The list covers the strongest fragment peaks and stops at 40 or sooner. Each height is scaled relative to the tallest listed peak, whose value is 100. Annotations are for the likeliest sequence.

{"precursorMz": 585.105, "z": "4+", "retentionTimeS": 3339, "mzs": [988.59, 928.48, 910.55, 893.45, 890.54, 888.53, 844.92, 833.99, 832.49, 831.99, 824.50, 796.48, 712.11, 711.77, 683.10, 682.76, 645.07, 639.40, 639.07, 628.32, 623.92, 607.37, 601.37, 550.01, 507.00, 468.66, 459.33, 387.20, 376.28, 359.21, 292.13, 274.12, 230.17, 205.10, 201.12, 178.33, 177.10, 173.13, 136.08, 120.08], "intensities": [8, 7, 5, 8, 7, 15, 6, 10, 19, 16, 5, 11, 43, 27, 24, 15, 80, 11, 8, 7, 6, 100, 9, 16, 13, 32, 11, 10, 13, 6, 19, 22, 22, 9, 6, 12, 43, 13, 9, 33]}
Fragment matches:
607.37 y10+++
645.07 y11+++
712.11 y13+++ iso1
177.10 a2
120.08 immonium F
468.66 y6+++
711.77 y13+++
683.10 y12+++ iso1
274.12 b3-H2O
230.17 intact tag
292.13 b3
550.01 y8+++
682.76 y12+++
173.13 internal SL-CO
376.28 y1
507.00 y7+++
459.33 y4++
387.20 b4-H2O
205.10 b2
201.12 internal SL
910.55 y10++
Call: GFSLLATEDK[+229.1629]EALK[+229.1629]K[+229.1629]
P(correct): 99%
Monoisotopic mass: 2336.3924 Da | Share of listed intensity explained: 76% | Backbone bonds with an ion: 9 of 14 | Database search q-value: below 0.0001 | Protein: Poly [ADP-ribose] polymerase 1 (PARP1, P09874) | Neutral mass: 2336.391 Da

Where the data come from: Species: Homo sapiens. The proteins underwent trypsin digestion. Acquired on Orbitrap Fusion Lumos with HCD.